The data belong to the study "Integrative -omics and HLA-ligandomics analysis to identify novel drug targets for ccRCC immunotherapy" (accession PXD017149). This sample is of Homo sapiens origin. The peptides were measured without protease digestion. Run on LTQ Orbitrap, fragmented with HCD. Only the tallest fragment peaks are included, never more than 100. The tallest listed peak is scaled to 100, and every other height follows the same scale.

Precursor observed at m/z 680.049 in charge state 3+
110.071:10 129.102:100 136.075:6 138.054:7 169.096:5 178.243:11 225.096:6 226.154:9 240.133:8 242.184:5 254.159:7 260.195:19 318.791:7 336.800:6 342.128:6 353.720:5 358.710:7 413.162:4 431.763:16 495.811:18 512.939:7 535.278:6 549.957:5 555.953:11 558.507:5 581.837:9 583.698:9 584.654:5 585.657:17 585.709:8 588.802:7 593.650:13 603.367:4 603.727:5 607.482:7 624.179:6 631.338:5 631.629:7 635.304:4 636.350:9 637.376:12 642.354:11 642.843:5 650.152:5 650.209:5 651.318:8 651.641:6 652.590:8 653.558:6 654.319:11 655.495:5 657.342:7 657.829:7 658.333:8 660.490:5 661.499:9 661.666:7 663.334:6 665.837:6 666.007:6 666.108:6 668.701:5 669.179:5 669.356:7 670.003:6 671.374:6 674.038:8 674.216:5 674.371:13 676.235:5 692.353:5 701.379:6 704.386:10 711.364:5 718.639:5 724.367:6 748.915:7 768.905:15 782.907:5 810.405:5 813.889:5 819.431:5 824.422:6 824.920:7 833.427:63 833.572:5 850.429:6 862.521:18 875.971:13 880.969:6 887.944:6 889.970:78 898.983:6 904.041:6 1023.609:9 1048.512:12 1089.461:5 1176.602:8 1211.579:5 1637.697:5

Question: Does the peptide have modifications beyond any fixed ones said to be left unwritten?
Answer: Modifications to report: none.

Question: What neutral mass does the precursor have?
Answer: Neutral mass: 2037.125 Da; formula: (m/z − 1.00728) × 3.

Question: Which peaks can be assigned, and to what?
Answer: {"260.20": "y2 +KL", "1048.51": "y10", "1176.60": "y11 +K", "588.80": "y11²⁺", "701.38": "y13²⁺ +PK", "254.16": "b2 +PR", "637.38": "b6", "862.52": "b8 +PK", "431.76": "b8²⁺", "495.81": "b9²⁺ +K", "581.84": "b11²⁺ +GD", "704.39": "b14²⁺ +SSA", "768.91": "b15²⁺ +E", "833.43": "b16²⁺ +E", "889.97": "b17²⁺ +L", "242.18": "y2-H2O", "358.71": "b7-H2O²⁺", "824.42": "b16-H2O²⁺", "824.92": "b16-NH3²⁺", "880.97": "b17-H2O²⁺", "674.04": "parent-H2O³⁺", "674.37": "parent-NH3³⁺"}

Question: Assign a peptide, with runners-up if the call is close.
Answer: PRKPSAPKKGDSSAEELKL
Posterior probability: 99%

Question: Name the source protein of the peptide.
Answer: Large ribosomal subunit protein eL13 (RPL13, P26373), residues 128 to 146.

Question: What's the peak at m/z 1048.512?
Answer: Peak at m/z 1048.512, assigned y10: the last 10 residues (GDSSAEELKL), charge 1+.